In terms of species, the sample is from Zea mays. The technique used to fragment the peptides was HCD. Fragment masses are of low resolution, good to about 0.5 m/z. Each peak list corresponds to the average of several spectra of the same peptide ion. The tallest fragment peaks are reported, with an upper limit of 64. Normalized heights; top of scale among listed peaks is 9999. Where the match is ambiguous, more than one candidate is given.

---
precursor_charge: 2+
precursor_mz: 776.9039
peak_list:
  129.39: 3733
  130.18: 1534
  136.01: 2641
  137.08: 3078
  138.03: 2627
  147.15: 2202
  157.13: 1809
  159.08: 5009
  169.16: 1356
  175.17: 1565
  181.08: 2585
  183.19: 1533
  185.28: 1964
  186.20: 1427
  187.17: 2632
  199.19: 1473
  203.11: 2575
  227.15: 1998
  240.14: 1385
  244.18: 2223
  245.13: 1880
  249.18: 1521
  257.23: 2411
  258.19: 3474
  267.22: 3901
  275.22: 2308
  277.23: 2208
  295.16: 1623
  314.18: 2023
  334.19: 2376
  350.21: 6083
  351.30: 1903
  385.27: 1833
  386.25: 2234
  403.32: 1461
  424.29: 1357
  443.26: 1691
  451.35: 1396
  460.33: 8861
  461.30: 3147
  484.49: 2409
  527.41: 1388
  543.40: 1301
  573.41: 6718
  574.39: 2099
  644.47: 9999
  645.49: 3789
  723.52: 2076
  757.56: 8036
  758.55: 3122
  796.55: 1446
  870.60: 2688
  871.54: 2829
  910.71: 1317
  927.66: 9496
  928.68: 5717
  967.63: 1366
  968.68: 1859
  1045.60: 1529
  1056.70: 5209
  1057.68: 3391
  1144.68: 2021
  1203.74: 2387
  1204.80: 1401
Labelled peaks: y(1) = 147.15 | y(2) = 275.22 | y(3) = 403.32 | y(4) = 460.33 | y(5) = 573.41 | y(6) = 644.47 | y(7) = 757.56 | y(8) = 870.60 | y(9) = 927.66 | y(10) = 1056.70 | y(11) = 1203.74 | b(2) = 203.11 | b(3) = 350.21 | b(7) = 796.55 | y(2)-H2O = 257.23 | y(2)-NH3 = 258.19 | y(3)-H2O = 385.27 | y(3)-NH3 = 386.25 | y(4)-NH3 = 443.26 | a(2) = 175.17 | b(3) isotope = 351.30 | y(4) isotope = 461.30 | y(5) isotope = 574.39 | y(6) isotope = 645.49 | y(7) isotope = 758.55 | y(9) isotope = 928.68 | y(10) isotope = 1057.68 | y(11) isotope = 1204.80
Assignment: SDFFEGLIALGQQK [99%]
Chemical formula: C71H109N17O22 | Protein: HSP-interacting protein (HIP, K7TQE3) | Order not fixed by the main ion series: S1-D2